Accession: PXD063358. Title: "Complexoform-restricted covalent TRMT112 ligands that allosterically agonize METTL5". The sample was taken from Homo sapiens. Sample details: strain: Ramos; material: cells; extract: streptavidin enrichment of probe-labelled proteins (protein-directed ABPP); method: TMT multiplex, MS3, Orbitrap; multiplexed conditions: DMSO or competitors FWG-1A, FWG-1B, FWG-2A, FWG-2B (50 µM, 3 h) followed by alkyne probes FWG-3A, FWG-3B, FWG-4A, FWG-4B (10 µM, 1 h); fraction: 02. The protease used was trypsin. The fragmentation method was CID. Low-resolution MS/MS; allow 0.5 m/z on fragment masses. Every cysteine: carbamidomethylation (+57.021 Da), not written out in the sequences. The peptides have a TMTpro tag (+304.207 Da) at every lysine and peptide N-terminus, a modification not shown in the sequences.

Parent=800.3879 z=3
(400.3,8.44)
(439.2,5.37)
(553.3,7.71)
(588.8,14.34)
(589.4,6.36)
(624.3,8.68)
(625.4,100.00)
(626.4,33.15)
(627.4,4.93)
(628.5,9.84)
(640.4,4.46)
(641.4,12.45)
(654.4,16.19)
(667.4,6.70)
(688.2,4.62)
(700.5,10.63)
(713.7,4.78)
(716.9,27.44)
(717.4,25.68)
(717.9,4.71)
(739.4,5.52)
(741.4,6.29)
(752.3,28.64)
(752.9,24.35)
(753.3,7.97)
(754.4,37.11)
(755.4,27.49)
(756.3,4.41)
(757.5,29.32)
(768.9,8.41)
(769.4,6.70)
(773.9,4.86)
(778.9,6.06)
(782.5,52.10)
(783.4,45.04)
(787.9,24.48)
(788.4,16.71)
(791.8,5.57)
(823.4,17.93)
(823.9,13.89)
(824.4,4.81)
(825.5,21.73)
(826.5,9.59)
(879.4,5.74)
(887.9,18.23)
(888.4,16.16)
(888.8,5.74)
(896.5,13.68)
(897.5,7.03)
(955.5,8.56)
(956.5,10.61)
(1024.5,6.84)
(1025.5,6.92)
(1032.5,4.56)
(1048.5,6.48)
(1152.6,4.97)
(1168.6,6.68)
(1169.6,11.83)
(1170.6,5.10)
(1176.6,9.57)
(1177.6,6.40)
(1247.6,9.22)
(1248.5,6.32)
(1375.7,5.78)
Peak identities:
400.3  y4
588.8  b11²⁺
624.3  b12²⁺
625.4  y7
626.4  y7 M+1
716.9  b14²⁺
752.3  b15²⁺
754.4  y8
769.4  y18²⁺
778.9  b16-H2O²⁺
787.9  b16²⁺
823.4  b17²⁺
825.5  y9
887.9  b18²⁺
896.5  y10
897.5  y10 M+1
1024.5  y12
1048.5  b9
1152.6  y13
1176.6  b11
1177.6  b11 M+1
1247.6  b12
1248.5  b12 M+1
1375.7  b13
Top hit: AEEGGGGGEGAAQGAAAEPGAGPAR
Est. probability: 0.90
Also possible: none
Modifications: only the fixed ones
Chemical formula: C91[13C]7H156N30[15N]2O38
Error: -0.6 ppm
Share of listed intensity explained: 48%
Cleavages seen: 11 of 24
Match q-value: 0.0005
Species: Homo sapiens
Measured neutral mass: 2398.142 Da
Order not shown by the fragments: A1-G7, G8-E9, G10-A11, P19-A21, G22-R25